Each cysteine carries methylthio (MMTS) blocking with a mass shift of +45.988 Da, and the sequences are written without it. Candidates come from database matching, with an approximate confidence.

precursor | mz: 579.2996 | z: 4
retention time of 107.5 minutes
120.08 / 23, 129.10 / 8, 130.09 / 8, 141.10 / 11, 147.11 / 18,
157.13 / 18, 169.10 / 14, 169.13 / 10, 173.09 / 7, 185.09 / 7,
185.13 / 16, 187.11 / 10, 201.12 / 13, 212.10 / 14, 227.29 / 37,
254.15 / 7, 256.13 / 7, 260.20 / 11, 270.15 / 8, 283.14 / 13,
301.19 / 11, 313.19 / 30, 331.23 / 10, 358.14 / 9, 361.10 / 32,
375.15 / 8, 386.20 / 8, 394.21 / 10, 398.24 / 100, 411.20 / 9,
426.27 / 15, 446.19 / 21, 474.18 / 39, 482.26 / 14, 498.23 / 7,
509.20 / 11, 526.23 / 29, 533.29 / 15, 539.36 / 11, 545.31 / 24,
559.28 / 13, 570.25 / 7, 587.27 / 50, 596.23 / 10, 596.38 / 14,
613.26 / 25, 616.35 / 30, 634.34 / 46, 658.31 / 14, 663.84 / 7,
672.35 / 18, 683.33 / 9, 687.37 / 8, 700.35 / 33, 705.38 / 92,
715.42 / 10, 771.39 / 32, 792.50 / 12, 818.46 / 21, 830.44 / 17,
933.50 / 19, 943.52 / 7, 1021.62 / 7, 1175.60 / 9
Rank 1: PNCIILAISPANQDLATSDAIK, 50%; PNCIILAISPANQDIATSDAIK, 50%
The sequence fits with Ile and with Leu.
Precursor neutral mass: 2313.169 Da
Peak identities, assuming the first: y1-H2O+ 129.10, y1-NH3+ 130.09, PA-CO internal 141.10, y1+ 147.11, LA-CO internal 157.13, PA internal 169.10, AT internal 173.09, SP internal 185.09, LA internal 185.13, IS internal 201.12, b2+ 212.10, SPA internal 256.13, y2+ 260.20, PAN internal 283.14, y3+ 331.23, NQD internal 358.14, b3+ 361.10, ATSD internal 375.15, PANQ internal 411.20, a4+ 446.19, b4+ 474.18, PANQD internal 526.23, y5+ 533.29, a5+ 559.28, b5-NH3+ 570.25, b5+ 587.27, y6+ 634.34, y13++ 672.35, b6-NH3+ 683.33, y7-H2O+ 687.37, b6+ 700.35, y7+ 705.38, b7+ 771.39, y8+ 818.46, y9+ 933.50, y11+ 1175.60

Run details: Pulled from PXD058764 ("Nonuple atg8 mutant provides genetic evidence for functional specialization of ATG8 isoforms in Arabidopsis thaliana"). The analysed material came from Arabidopsis thaliana. Experimental condition: strain: Col-0; material: seedlings, 7-day-old; extract: streptavidin pull-down of biotinylated proteins, on-bead trypsin digest. Proteins were proteolysed with trypsin. The peptide ions were fragmented by HCD; the mass spectrometer was Orbitrap Exploris 480.